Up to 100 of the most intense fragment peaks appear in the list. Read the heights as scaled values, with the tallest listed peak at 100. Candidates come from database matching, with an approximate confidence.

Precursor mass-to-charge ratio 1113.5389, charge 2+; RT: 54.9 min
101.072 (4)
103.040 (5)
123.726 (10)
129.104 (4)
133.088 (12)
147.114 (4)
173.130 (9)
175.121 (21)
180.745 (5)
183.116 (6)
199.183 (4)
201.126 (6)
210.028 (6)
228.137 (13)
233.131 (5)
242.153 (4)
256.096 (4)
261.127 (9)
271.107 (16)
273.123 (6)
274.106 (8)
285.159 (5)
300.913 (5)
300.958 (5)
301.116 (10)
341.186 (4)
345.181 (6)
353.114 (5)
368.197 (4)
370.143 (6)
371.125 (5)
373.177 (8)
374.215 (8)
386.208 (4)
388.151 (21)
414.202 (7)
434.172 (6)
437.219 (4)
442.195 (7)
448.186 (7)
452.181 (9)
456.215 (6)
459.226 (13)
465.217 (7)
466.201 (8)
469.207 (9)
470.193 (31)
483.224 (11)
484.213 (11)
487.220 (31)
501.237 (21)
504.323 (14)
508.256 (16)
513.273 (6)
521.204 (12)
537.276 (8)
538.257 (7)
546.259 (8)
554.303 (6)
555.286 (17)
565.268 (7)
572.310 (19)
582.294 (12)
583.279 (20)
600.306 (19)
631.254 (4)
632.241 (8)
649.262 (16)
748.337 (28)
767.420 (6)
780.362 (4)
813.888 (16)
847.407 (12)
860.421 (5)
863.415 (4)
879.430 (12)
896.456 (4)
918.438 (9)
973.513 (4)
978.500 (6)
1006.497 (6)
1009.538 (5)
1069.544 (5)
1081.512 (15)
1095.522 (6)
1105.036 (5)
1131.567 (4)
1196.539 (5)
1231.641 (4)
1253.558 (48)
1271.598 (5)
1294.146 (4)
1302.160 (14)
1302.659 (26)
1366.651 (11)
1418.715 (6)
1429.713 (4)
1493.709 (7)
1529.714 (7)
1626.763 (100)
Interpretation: INGTDVPYIGDYAVVQSYHD, confident
Mods: none | Chemical formula: C100H144N24O34 | Calculated mass: 2225.0277 Da | Bonds covered: 17 of 19 | From protein: UDP-N-acetylmuramyl-tripeptide synthetase (murE, A0ABS7V3T1)
What each peak is:
| m/z | ion |
|---|---|
| 101.07 | Q immonium |
| 228.14 | b2 |
| 233.13 | internal-PY-28 |
| 256.10 | internal-GTD-18 |
| 261.13 | internal-PY |
| 271.11 | y2 |
| 273.12 | internal-NGT |
| 274.11 | internal-GTD |
| 285.16 | b3 |
| 368.20 | b4-18 |
| 373.18 | internal-GTDV |
| 386.21 | b4 |
| 388.15 | internal-NGTD |
| 434.17 | y3 |
| 483.22 | b5-18 |
| 484.21 | b5-17 |
| 501.24 | b5 |
| 521.20 | y4 |
| 546.26 | internal-PYIGD |
| 572.31 | a6 |
| 582.29 | b6-18 |
| 583.28 | b6-17 |
| 600.31 | b6 |
| 631.25 | y5-18 |
| 632.24 | y5-17 |
| 649.26 | y5 |
| 748.34 | y6 |
| 813.89 | y14(2+) |
| 847.41 | y7 |
| 860.42 | b8 |
| 863.42 | y15(2+) |
| 918.44 | y8 |
| 973.51 | b9 |
| 1081.51 | y9 |
| 1105.04 | precursor-17(2+) |
| 1196.54 | y10 |
| 1253.56 | y11 |
| 1366.65 | y12 |
| 1529.71 | y13 |
| 1626.76 | y14 |

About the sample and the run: Conditions of this sample: material: bacterial cells; medium: meat simulation medium; time: exponential growth phase. The proteins had been digested by trypsin. Spectra from Q Exactive HF-X, fragmentation method HCD.